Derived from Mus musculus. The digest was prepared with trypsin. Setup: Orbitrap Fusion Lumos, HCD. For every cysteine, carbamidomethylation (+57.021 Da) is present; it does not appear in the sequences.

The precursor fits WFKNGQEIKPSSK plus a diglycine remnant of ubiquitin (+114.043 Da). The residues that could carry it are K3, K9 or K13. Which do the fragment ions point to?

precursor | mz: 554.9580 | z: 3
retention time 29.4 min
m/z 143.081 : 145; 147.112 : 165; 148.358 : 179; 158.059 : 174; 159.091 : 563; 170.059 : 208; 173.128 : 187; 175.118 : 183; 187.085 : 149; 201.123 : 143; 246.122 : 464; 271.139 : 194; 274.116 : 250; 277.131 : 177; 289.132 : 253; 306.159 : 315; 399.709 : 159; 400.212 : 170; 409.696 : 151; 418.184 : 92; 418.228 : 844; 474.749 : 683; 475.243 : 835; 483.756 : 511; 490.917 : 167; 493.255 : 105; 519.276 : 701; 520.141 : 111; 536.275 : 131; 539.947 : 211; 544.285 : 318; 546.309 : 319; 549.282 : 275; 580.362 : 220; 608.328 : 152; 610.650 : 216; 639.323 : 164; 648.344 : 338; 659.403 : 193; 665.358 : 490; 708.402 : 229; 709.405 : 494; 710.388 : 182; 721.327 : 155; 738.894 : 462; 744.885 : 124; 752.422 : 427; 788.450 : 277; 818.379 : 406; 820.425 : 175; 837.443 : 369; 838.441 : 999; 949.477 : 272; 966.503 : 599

The modification is on K3: WFK[GG]NGQEIKPSSK. ion(s): y6+ at 659.403 and y7+ at 788.450 | fits: K3 | does not fit: K9. Fits K3, not K13: y4+ at 418.228, y6+ at 659.403 and y7+ at 788.450.

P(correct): 0.99
Matched peaks:
| m/z | ion |
|---|---|
| 147.11 | y1+ |
| 418.23 | y4+ |
| 659.40 | y6+ |
| 788.45 | y7+ |
| 544.29 | y10++ |
| 665.36 | y11++ |
| 738.89 | y12++ |
| 400.21 | y4-H2O+ |
| 306.16 | a2+ |
| 549.28 | precursor-NH3+++ |
| 159.09 | immonium W |